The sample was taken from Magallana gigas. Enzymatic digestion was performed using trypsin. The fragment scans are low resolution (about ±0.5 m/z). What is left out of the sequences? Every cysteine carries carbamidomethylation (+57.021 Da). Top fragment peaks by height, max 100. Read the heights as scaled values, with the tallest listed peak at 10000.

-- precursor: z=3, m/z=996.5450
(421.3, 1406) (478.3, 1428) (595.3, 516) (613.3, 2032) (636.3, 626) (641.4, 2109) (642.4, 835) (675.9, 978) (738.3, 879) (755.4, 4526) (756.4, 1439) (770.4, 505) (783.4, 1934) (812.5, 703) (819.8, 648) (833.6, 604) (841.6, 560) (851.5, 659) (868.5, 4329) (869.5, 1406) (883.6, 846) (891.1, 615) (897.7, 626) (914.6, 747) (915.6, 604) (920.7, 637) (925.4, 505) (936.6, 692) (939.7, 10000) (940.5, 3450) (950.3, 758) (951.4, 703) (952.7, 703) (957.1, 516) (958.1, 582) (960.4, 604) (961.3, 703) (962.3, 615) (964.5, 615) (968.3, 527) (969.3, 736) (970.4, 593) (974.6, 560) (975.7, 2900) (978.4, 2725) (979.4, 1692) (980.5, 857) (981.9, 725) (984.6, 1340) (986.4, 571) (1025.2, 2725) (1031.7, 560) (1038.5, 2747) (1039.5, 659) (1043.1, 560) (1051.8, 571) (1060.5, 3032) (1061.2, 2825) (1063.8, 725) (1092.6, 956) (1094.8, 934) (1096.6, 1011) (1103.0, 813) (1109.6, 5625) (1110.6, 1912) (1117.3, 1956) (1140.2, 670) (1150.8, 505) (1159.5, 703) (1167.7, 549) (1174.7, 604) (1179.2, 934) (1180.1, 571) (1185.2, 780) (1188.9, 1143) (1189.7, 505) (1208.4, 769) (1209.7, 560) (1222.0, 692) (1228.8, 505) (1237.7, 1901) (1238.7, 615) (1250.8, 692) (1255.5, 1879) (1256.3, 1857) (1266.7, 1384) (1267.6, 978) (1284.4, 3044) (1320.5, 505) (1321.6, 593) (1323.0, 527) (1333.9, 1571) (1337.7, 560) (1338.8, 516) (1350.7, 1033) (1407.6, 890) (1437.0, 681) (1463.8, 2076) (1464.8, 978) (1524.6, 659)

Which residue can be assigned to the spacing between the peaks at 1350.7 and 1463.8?
The gap equals 113.1 and corresponds to leucine or isoleucine (L/I), which has a residue mass of 113.1.

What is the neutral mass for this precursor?
First m/z − 1.00728, then × 3: 2986.613 Da.

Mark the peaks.
421.3 (y3), 478.3 (y4), 641.4 (y5), 755.4 (y6), 868.5 (y7), 1038.5 (y9), 1103.0 (y20^2), 613.3 (b6), 783.4 (b8), 1350.7 (b13), 675.9 (b13^2), 1463.8 (b14), 833.6 (b16^2), 975.7 (b19^2), 1025.2 (b20^2), 1060.5 (b21^2), 1117.3 (b22^2), 1284.4 (b25^2), 1333.9 (b26^2), 1407.6 (b27^2), 738.3 (y6-NH3), 1179.2 (y22-H2O^2), 1209.7 (a12), 1092.6 (b11-NH3 or y10-NH3), 1109.6 (y10 or b11), 1237.7 (b12 or y23^2), 642.4 (y5 isotope), 756.4 (y6 isotope), 1039.5 (y9 isotope), 1464.8 (b14 isotope)

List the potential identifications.
EAAELVGINVLQLISDNVAVALNYGVFR
Match probability: 0.99

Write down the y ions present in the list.
y3, y4, y5, y6, y7, y9 and y20.

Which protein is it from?
Hypoxia up-regulated protein 1 (CGI_10027129, K1QBF7), residues 194 to 221; number of other genes with the same peptide: 1.